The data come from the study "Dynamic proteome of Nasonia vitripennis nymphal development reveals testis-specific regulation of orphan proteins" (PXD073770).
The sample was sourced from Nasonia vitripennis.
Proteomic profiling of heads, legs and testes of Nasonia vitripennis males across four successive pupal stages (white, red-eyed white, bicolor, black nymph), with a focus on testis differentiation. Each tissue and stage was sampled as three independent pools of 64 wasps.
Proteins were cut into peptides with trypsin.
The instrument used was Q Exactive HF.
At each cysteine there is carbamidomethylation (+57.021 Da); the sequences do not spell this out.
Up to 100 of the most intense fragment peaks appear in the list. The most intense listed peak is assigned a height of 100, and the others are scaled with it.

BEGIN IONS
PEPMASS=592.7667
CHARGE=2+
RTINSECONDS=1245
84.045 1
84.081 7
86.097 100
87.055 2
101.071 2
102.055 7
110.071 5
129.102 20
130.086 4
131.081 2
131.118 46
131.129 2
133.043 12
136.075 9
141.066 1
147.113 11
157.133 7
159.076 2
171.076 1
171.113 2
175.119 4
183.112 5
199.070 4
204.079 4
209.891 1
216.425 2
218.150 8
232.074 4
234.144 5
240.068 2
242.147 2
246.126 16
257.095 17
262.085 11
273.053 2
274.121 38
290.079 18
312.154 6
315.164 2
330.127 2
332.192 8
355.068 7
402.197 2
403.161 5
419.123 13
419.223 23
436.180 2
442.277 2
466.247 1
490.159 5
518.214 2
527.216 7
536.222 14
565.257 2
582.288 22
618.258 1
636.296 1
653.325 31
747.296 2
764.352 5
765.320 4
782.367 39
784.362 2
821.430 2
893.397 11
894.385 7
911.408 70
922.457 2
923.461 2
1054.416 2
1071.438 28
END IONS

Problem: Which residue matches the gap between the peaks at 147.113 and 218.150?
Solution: The separation is 71.037, consistent with alanine (A) at residue mass 71.037.

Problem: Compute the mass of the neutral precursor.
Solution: With 1.00728 as the proton mass, (m/z − 1.00728) × 2 = 1183.519 Da.

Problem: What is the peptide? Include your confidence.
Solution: ICEEAYSNAK - 99%

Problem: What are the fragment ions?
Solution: {"84.05": "imm. E-H2O", "84.08": "imm. K-NH3", "86.10": "imm. L/I", "87.06": "imm. N", "102.06": "imm. E", "129.10": "y1-H2O", "130.09": "y1-NH3", "133.04": "imm. C(cam)", "136.08": "imm. Y", "147.11": "y1", "218.15": "y2", "246.13": "a2", "262.09": "int CE-CO", "274.12": "b2", "290.08": "int CE", "315.16": "y3-NH3", "330.13": "int EEA", "332.19": "y3", "402.20": "y4-NH3", "403.16": "b3", "419.12": "int CEE", "419.22": "y4", "436.18": "int AYSN", "490.16": "int CEEA", "527.22": "y9-H2O^2+", "536.22": "y9^2+", "565.26": "y5-NH3", "582.29": "y5", "636.30": "y6-NH3", "653.33": "y6", "764.35": "y7-H2O", "782.37": "y7", "893.40": "y8-H2O", "894.39": "y8-NH3", "911.41": "y8", "1054.42": "y9-NH3", "1071.44": "y9"}

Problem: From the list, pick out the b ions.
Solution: b2 and b3.

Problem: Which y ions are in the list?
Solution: y1, y2, y3, y4, y5, y6, y7, y8 and y9.

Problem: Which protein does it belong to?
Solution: 2-oxoglutarate dehydrogenase complex component E1 (A0A7M7QH31), residues 593 to 602; number of other genes with the same peptide: 6.

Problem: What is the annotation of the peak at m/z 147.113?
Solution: It is y1 at m/z 147.113: the last residue (K), charge 1+.